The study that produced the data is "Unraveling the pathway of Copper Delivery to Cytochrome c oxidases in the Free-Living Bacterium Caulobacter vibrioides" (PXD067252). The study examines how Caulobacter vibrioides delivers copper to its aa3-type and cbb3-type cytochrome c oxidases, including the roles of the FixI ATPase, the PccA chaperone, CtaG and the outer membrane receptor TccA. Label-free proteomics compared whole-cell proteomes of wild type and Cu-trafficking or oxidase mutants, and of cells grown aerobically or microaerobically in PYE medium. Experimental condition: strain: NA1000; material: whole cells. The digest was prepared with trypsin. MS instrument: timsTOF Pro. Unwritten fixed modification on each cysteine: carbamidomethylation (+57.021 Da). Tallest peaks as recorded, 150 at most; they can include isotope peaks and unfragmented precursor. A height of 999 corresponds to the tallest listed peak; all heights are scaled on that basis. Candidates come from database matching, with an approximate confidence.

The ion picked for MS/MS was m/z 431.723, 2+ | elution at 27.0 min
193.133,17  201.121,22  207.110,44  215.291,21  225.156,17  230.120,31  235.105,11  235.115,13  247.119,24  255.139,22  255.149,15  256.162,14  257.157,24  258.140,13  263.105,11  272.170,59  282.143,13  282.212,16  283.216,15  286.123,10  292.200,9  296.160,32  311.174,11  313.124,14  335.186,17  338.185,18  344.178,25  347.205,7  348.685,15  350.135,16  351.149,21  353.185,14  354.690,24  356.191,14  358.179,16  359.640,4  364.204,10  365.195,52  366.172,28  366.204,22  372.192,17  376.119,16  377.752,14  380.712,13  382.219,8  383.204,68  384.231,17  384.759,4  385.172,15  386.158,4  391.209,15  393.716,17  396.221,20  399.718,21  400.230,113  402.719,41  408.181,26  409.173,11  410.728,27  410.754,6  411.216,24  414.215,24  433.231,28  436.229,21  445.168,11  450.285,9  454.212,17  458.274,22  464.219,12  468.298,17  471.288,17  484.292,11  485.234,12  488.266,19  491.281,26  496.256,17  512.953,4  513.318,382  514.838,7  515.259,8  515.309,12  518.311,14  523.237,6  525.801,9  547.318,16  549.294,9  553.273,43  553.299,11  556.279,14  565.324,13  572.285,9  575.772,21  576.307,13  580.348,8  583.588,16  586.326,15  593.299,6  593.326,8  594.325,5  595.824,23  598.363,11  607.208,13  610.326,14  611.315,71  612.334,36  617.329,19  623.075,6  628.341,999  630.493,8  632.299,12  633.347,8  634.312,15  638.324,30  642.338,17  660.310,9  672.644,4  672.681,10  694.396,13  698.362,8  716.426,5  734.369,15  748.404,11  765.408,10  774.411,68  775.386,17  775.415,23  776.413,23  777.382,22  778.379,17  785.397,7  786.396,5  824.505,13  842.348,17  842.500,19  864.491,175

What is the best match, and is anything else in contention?
SFDLQPR (confidence 85%)

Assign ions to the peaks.
628.341 = y5, 513.318 = y4, 400.230 = y3, 611.315 = y5-NH3, 383.204 = y3-NH3, 272.170 = y2, 207.110 = a2, 257.157 = y4^2+, 350.135 = b3, 255.149 = y2-NH3, 610.326 = y5-H2O, 235.105 = b2, 382.219 = y3-H2O

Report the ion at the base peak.
The signal at m/z 628.341 is annotated y5: the last 5 residues (DLQPR), charge 1+.

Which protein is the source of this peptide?
Thiol:disulfide interchange protein tlpA (CCNA_02293, A0A0H3CAB2), residues 162 to 168.